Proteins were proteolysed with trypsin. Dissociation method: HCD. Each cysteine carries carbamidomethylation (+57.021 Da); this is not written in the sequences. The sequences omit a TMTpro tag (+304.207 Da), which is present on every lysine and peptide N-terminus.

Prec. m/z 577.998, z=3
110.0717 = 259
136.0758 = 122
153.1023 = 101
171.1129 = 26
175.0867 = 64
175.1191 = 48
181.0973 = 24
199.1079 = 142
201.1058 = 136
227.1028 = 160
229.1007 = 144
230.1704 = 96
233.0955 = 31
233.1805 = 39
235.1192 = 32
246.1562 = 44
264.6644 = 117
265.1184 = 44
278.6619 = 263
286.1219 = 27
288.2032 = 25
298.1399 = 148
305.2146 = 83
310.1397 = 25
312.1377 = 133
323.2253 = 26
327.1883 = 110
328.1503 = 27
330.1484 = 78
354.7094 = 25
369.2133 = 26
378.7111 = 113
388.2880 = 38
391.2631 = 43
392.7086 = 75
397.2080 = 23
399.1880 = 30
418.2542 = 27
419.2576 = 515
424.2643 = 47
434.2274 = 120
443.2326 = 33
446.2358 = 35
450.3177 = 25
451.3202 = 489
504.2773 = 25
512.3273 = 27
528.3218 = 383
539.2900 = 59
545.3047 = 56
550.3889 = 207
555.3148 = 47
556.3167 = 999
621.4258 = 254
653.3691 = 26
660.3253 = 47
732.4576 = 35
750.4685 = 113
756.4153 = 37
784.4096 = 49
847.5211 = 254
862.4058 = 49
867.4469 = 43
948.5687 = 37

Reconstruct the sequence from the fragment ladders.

Given a precursor m/z of 577.998 and a charge of 3+, the neutral mass equals 1730.972 Da.

y ions read from the C-terminal end; the starting point is water plus a proton (19.018):
y1 451.3202: +432.3024 = K(+304.21)
y2 550.3889: +99.0687 = V
y3 621.4258: +71.0369 = A
y4 750.4685: +129.0427 = E
y5 847.5211: +97.0526 = P
y6 948.5687: +101.0476 = T
Beyond the last y ion, up to the whole peptide (MH+): 783.41 = a gap of unknown composition

b series (read from the N-terminus; start 1.007, a proton):
b1 419.2576: +418.2503 = N with the terminal +304.21
b2 556.3167: +137.0591 = H
b3 653.3691: +97.0524 = P
b4 784.4096: +131.0405 = M

The match is NHPMTPEAVK (calculated mass 1730.963 Da).

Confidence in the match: 99%
Fragment assignments:
110.0717: imm H
171.1129: internal AV
181.0973: internal TP-H2O
199.1079: internal TP
201.1058: internal PM-CO
227.1028: internal PE
229.1007: internal PM
233.0955: internal MT
235.1192: internal HP
278.6619: b2++
298.1399: internal PEA
305.2146: tag ion
310.1397: internal TPE-H2O
312.1377: internal PMT-H2O
327.1883: b3++
328.1503: internal TPE
330.1484: internal PMT
391.2631: a1
392.7086: b4++
397.2080: internal PEAV
399.1880: internal TPEA
419.2576: b1
424.2643: y5++
434.2274: b5-H2O++
443.2326: b5++
451.3202: y1
528.3218: a2
539.2900: b2-NH3
550.3889: y2
556.3167: b2
621.4258: y3
653.3691: b3
732.4576: y4-H2O
750.4685: y4
756.4153: a4
784.4096: b4
847.5211: y5
867.4469: b5-H2O
948.5687: y6